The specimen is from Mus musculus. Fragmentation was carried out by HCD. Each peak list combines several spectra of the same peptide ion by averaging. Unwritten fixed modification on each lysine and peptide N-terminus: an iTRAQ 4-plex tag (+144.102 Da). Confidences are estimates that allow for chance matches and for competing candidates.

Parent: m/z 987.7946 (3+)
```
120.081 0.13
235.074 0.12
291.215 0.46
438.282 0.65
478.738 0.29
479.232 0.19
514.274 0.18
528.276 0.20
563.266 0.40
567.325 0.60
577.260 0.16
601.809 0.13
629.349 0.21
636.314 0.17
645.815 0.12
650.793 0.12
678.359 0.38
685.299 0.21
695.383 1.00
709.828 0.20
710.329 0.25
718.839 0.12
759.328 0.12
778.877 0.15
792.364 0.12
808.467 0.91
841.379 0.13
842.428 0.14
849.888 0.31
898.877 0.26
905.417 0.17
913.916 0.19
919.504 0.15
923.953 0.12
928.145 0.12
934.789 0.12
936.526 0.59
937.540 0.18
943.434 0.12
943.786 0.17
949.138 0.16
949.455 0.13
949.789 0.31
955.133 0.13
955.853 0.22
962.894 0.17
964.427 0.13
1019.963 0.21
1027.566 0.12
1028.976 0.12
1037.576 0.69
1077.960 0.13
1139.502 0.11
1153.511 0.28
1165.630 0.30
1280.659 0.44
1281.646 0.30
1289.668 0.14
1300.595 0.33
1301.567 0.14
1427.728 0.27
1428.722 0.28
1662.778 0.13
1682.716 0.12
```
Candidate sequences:
* RAGAEGSS[+79.9663]NVFSM[+15.9949]FDQTQIQEFK | 0.60
* RAGAEGS[+79.9663]SNVFSM[+15.9949]FDQTQIQEFK | 0.40
The peaks do not settle the modification site.
Taxon: Mus musculus
Matched peaks (top candidate):
y1 291.215
y2 438.282
y3 567.325
y4 695.383
y5 808.467
y6 936.526
y7 1037.576
y8 1165.630
y9 1280.659
y10 1427.728
b5 629.349
b10 1153.511
b10^2 577.260
b11^2 650.793
b15^2 898.877
b16^2 962.894
y4-17 678.359
y6-17 919.504
y11-18^2 778.877
b8-98 842.428
b9-98^2 478.738
b10-98^2 528.276
b11-98^2 601.809
b12-18^2 685.299
b13-98^2 718.839
b15-98^2 849.888
b16-98^2 913.916
precursor-98^3 955.133
internal SM[+15.9949] 235.074
imm(F) 120.081
b9-98^2 M+1 479.232
y6 M+1 937.540
y9 M+1 1281.646
y10 M+1 1428.722